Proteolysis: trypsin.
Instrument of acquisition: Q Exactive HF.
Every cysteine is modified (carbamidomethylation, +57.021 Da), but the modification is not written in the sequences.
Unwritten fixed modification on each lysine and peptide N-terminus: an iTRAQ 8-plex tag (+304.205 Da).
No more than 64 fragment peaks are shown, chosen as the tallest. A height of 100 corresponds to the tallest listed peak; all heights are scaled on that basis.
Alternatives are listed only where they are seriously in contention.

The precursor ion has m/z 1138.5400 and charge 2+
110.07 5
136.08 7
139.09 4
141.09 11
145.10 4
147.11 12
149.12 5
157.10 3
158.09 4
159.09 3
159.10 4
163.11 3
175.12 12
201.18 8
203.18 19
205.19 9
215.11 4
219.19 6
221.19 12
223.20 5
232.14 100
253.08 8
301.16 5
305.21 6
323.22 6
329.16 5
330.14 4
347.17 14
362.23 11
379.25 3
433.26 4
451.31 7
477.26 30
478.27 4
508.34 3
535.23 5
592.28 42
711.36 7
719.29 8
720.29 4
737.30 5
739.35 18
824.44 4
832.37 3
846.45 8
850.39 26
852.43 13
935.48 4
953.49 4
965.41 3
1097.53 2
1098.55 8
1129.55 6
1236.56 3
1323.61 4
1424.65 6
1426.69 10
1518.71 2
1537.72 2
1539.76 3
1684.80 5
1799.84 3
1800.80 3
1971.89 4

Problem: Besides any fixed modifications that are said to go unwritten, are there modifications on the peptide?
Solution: Yep: oxidation on W13 and deamidation on N16.

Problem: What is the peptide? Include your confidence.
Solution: GDDFLTSGTLDLW[+15.9949]GMN[+0.9840]GR (95%)

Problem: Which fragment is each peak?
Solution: 158.09 -> y1-NH3 | 159.09 -> W immonium | 175.12 -> y1 | 215.11 -> y2-NH3 | 232.14 -> y2 | 329.16 -> y3-H2O | 330.14 -> y3-NH3 | 347.17 -> y3 | 362.23 -> b1 | 477.26 -> b2 | 535.23 -> y5 | 592.28 -> b3 | 711.36 -> a4 | 720.29 -> y6-NH3 | 737.30 -> y6 | 739.35 -> b4 | 824.44 -> a5 | 850.39 -> y7 | 852.43 -> b5 | 935.48 -> b6-H2O | 953.49 -> b6 | 965.41 -> y8 | 1097.53 -> b8 | 1129.55 -> precursor-H2O++ | 1236.56 -> y11 | 1323.61 -> y12 | 1424.65 -> y13 | 1426.69 -> b11 | 1537.72 -> y14 | 1539.76 -> b12 | 1684.80 -> y15 | 1799.84 -> y16

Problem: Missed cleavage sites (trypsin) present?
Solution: It has none.